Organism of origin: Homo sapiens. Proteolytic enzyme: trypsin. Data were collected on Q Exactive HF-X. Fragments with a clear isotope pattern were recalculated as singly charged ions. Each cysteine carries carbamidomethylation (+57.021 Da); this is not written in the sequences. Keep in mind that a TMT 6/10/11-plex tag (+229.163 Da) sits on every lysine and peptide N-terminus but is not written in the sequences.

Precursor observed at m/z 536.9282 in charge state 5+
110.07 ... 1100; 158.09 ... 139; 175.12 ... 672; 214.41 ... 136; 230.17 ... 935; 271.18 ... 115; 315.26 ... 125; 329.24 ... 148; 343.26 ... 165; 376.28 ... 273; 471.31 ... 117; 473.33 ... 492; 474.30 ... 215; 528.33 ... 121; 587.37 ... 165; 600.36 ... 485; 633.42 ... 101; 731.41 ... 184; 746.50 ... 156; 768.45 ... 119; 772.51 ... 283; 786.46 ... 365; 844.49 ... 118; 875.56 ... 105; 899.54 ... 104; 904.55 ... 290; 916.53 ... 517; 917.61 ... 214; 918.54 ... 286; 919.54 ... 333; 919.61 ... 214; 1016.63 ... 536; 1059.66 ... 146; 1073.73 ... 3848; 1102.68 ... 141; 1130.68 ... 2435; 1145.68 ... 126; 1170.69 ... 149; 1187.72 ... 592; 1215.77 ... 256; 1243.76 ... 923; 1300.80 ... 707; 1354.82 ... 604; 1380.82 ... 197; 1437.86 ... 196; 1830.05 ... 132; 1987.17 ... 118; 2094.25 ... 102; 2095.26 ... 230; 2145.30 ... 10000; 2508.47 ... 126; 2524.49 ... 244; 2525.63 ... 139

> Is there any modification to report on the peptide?
No, none to report.

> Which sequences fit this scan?
NKAMINLHIQKDNPK (near certain, 99%)

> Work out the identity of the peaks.
y1 at 376.28, y2 at 473.33, y3 at 587.37, y5 at 1059.66, y6 at 1187.72, y7 at 1300.80, y8 at 1437.86, b3 at 772.51, b5 at 1016.63, b6 at 1130.68, b7 at 1243.76, b8 at 1380.82, b12 at 2094.25, y6-NH3 at 1170.69, a6 at 1102.68, a7 at 1215.77, immonium H at 110.07, whole tag at 230.17, b12 isotope at 2095.26